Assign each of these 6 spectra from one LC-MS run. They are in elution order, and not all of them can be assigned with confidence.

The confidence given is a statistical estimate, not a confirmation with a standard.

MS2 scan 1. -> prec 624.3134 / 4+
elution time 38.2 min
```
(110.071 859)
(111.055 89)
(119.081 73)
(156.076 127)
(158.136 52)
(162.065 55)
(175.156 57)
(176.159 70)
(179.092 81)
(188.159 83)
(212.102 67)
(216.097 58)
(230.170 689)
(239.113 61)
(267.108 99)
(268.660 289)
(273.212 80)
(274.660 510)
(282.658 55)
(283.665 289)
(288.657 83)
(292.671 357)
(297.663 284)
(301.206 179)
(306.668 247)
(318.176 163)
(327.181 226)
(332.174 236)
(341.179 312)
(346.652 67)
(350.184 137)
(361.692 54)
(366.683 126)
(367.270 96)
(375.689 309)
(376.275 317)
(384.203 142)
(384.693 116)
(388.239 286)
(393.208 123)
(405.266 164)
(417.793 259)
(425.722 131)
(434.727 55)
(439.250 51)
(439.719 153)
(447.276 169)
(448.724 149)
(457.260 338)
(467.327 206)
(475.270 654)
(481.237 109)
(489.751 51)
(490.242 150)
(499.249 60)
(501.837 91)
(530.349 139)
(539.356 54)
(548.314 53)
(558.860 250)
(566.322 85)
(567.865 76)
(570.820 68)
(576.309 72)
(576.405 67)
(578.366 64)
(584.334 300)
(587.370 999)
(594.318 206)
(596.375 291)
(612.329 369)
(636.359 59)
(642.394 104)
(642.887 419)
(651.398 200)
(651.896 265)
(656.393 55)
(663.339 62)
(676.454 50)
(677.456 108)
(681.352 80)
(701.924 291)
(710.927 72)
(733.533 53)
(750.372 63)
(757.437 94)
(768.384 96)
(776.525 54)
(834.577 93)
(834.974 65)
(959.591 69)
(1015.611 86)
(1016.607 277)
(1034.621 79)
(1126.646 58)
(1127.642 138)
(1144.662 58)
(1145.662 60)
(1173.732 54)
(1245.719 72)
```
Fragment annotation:
y1 +K(+229.16): 376.28
y2 +K(+229.16): 733.53
y2(2+): 367.27
y3 +T: 834.58
y3(2+): 417.79
y4(2+) +V: 467.33
y8(2+): 636.36
b1 +(+229.16)-A: 301.21
b2 +S: 388.24
b3 +S: 475.27
b4 +H: 612.33
b4(2+): 306.67
b5(2+) +S: 350.18
y5-98(2+): 501.84
y6-98(2+): 530.35
y6-17(2+): 570.82
y7-98(2+): 558.86
y8-98: 1173.73
y8-98(2+): 587.37
y9-98(2+): 651.40
y10-98(2+): 701.92
b3-18: 457.26
b4-18: 594.32
b4-18(2+): 297.66
b5-18: 681.35
b5-18(2+): 341.18
b6-98: 768.38
b6-98(2+): 384.69
b7-98(2+): 448.72
b8-98(2+): 499.25
a1: 273.21
a3: 447.28
a4: 584.33
imm. H: 110.07
tag ion: 230.17
y9-98(2+) M+1: 651.90
Best candidate: (+229.16)-ASSHSS(+79.97)QTQGGGS(+79.97)VTK(+229.16)K(+229.16)
Estimated confidence: 0.65
Runners-up: (+229.16)-ASSHS(+79.97)SQTQGGGS(+79.97)VTK(+229.16)K(+229.16) (0.30)
Protein: Prelamin-A/C (LMNA, P02545)

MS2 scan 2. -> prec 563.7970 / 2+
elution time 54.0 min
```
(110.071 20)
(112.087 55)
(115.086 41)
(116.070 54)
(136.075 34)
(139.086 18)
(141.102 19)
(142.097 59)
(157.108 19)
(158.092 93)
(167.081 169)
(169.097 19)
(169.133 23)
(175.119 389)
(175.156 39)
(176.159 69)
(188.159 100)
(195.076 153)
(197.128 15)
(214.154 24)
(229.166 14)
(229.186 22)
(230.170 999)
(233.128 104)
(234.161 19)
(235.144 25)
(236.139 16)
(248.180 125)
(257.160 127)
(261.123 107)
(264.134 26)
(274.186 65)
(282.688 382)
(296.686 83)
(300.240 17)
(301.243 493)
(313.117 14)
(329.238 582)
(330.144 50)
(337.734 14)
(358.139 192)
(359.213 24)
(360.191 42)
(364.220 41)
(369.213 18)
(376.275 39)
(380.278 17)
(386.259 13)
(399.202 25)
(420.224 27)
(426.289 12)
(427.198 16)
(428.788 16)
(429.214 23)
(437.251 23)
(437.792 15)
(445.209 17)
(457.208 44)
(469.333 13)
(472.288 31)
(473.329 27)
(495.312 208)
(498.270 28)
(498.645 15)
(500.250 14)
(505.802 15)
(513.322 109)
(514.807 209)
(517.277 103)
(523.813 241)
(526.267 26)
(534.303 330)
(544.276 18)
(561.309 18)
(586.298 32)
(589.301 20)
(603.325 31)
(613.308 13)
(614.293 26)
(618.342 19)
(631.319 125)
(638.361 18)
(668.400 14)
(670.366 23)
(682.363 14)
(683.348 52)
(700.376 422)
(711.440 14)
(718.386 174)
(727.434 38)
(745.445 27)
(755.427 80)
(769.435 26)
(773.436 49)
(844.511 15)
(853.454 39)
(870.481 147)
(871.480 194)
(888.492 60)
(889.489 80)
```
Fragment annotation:
y1 +R: 175.12
y2 +V: 274.19
y3 +Y: 437.25
y4 +P: 534.30
b1 +(+229.16)-V: 329.24
b2 +P: 426.29
y1-18: 157.11
y1-17: 158.09
y2-17: 257.16
y3-17: 420.22
y4-17: 517.28
y5-98: 603.33
y6-98: 700.38
b3-98: 495.31
b5-98: 755.43
a1: 301.24
precursor-98(2+): 514.81
internal PYV: 360.19
imm. R-17: 112.09
imm. Y: 136.08
tag ion: 230.17
Best candidate: (+229.16)-VPS(+79.97)PYVR
Estimated confidence: 0.99
Chemical formula: C46[13C]4H81N11[15N]O15P | Calculated mass: 1125.5787 Da | Mass error: +0.7 ppm | Protein: Autism susceptibility gene 2 protein (AUTS2, Q8WXX7)

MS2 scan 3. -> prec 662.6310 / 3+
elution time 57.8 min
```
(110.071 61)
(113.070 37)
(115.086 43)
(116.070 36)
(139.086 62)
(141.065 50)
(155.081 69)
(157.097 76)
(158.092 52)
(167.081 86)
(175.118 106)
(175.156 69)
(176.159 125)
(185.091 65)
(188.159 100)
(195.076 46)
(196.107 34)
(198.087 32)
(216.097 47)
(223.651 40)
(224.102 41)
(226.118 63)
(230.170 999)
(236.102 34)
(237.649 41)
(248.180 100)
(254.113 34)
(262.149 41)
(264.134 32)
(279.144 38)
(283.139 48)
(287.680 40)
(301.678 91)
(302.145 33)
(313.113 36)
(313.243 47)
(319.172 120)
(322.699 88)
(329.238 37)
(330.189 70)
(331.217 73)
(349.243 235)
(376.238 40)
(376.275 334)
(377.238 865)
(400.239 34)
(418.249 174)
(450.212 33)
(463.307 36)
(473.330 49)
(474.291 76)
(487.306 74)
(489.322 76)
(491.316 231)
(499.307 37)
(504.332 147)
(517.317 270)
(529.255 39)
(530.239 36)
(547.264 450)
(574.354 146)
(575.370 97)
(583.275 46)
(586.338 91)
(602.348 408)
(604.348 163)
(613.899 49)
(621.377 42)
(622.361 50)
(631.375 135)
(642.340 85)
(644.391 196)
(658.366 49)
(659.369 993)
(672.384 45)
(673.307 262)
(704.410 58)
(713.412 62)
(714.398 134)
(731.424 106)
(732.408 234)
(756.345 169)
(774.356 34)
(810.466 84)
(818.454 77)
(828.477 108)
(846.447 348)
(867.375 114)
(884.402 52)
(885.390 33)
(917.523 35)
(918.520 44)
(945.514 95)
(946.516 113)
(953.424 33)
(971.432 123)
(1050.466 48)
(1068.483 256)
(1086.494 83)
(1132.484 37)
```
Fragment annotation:
y1 +R: 175.12
y2 +S: 262.15
y3 +G: 319.17
y4 +M: 450.21
y5 +P: 547.26
b1 +(+229.16)-F: 377.24
b2 +P: 474.29
b3 +Q: 602.35
b4 +G: 659.37
y1-17: 158.09
y3-17: 302.15
y5-18: 529.26
y5-17: 530.24
y7-98: 673.31
y11-98: 1132.48
y15-98(2+): 756.35
b4-17: 642.34
a1: 349.24
a3: 574.35
a4: 631.38
internal PQG: 283.14
tag ion: 230.17
Best candidate: (+229.16)-FPQGPPSQM(+15.99)GS(+79.97)PMGSR
Estimated confidence: 0.98
Chemical formula: C78[13C]4H130N22[15N]O28PS2 | Calculated mass: 1984.8739 Da | Mass error: -1.4 ppm | Protein: Paraspeckle component 1 (PSPC1, Q8WXF1)

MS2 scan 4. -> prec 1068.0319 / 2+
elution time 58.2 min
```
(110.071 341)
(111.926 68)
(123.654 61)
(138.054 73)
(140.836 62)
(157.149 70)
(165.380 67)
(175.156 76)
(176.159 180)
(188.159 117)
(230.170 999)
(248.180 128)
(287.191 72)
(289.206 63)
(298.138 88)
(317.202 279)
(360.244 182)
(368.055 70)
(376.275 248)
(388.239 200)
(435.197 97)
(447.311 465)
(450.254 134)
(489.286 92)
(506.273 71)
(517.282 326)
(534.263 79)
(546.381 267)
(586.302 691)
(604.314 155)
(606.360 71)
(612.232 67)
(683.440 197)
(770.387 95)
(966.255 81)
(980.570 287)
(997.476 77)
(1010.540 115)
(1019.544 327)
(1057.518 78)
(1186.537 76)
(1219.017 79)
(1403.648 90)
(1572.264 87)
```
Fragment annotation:
y1 +K(+229.16): 376.28
y2 +A: 447.31
y3 +V: 546.38
y4 +H: 683.44
y7 +PAE: 980.57
b1 +(+229.16)-S: 317.20
b2 +A: 388.24
b3 +E: 517.28
b4 +S: 604.31
b4-18: 586.30
b6-18: 770.39
b8-98: 1057.52
a1: 289.21
a2: 360.24
a3: 489.29
internal PAE: 298.14
internal PAEH: 435.20
internal PAEHV: 534.26
imm. H: 110.07
tag ion: 230.17
Best candidate: (+229.16)-SAESPSWT(+79.97)PAEHVAK(+229.16)
Estimated confidence: 0.50
Runners-up: (+229.16)-SAESPS(+79.97)WTPAEHVAK(+229.16) (0.45); (+229.16)-SAES(+79.97)PSWTPAEHVAK(+229.16) (0.05)
Protein: Origin recognition complex subunit 1 (ORC1, Q13415)

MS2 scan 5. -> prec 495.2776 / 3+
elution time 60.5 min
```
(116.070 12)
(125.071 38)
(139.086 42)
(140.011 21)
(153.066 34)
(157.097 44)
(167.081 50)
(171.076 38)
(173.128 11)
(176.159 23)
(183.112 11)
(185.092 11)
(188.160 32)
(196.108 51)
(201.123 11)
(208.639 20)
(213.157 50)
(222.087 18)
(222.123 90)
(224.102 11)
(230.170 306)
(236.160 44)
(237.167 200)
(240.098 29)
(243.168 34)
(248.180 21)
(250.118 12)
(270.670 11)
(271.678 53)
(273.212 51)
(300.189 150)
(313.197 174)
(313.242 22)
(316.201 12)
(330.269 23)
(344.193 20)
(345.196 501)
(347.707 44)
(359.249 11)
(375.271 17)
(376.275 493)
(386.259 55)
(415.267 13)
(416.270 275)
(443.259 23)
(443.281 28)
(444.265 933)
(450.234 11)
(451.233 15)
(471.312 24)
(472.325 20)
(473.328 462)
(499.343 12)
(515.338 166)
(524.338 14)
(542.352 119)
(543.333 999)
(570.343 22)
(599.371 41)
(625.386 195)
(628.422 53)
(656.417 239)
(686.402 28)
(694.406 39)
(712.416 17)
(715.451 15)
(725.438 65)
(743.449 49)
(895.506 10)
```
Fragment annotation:
y1 +K(+229.16): 376.28
y2 +P: 473.33
y2(2+): 237.17
b1 +(+229.16)-D: 345.20
b2 +V: 444.27
b3 +V: 543.33
b4 +L: 656.42
b5 +S: 743.45
y1-17: 359.25
y3-98: 542.35
y3-98(2+): 271.68
b5-18: 725.44
a2: 416.27
a3: 515.34
a4: 628.42
a5: 715.45
internal LS-28: 173.13
internal LS-18: 183.11
internal LS: 201.12
internal VLS: 300.19
tag ion: 230.17
Best candidate: (+229.16)-DVVLSTS(+79.97)PK(+229.16)
Estimated confidence: 0.98
Chemical formula: C57[13C]8H113N12[15N]2O22P | Calculated mass: 1482.8101 Da | Mass error: +0.6 ppm | Protein: Ubiquitin carboxyl-terminal hydrolase 36 (USP36, Q9P275)

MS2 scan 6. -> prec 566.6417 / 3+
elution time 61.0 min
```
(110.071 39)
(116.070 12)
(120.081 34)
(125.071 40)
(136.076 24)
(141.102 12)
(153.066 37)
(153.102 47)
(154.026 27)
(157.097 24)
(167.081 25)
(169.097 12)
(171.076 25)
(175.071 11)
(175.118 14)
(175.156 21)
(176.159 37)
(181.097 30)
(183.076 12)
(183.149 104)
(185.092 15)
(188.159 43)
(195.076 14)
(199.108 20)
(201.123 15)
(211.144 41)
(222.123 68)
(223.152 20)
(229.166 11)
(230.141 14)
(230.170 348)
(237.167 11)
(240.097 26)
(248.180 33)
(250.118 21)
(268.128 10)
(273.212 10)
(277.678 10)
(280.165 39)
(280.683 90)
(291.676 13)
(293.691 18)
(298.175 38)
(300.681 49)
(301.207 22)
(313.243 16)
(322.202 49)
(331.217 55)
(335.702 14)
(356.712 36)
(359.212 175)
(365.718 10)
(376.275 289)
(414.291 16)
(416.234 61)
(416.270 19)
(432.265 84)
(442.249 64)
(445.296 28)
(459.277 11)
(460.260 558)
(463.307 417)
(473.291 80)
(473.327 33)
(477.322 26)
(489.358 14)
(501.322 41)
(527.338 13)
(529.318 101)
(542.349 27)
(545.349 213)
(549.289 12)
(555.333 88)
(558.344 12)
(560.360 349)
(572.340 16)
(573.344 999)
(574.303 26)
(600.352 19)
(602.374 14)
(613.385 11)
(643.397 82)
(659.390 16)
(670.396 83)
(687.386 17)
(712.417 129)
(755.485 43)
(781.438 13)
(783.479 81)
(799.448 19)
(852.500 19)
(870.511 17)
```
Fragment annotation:
y1 +K(+229.16): 376.28
y2 +S: 463.31
y3 +P: 560.36
y3(2+): 280.68
b1 +(+229.16)-E: 359.21
b2 +T: 460.26
b3 +L: 573.34
b4 +P: 670.40
b5 +I: 783.48
b6 +S: 870.51
y2-18: 445.30
y2-18(2+): 223.15
y3-18: 542.35
y4-98: 643.40
y4-98(2+): 322.20
y5-98(2+): 365.72
b2-18: 442.25
b3-18: 555.33
b6-18: 852.50
a1: 331.22
a2: 432.27
a3: 545.35
a5: 755.49
internal PS-28: 157.10
internal PS-18: 167.08
internal SS: 175.07
internal LP-28: 183.15
internal PS: 185.09
internal IS: 201.12
internal LP: 211.14
internal PIS-18: 280.17
internal PIS: 298.18
tag ion: 230.17
Best candidate: (+229.16)-ETLPISST(+79.97)PSK(+229.16)
Estimated confidence: 0.98
Chemical formula: C66[13C]8H127N14[15N]2O26P | Calculated mass: 1696.9054 Da | Mass error: -1.3 ppm | Protein: Forkhead box protein M1 (FOXM1, Q08050)

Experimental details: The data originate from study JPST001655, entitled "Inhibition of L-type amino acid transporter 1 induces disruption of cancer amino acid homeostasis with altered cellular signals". The sample was sourced from Homo sapiens. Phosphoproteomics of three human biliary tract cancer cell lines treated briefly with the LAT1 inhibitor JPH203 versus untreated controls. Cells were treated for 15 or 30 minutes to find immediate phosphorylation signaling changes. Recorded for this sample: material: biliary tract cancer cells; strain: KKU-213; time: 30 min; extract: Fe(III)-IMAC phosphopeptide enrichment. Enzymatic digestion was performed using trypsin. Data were collected on Q Exactive.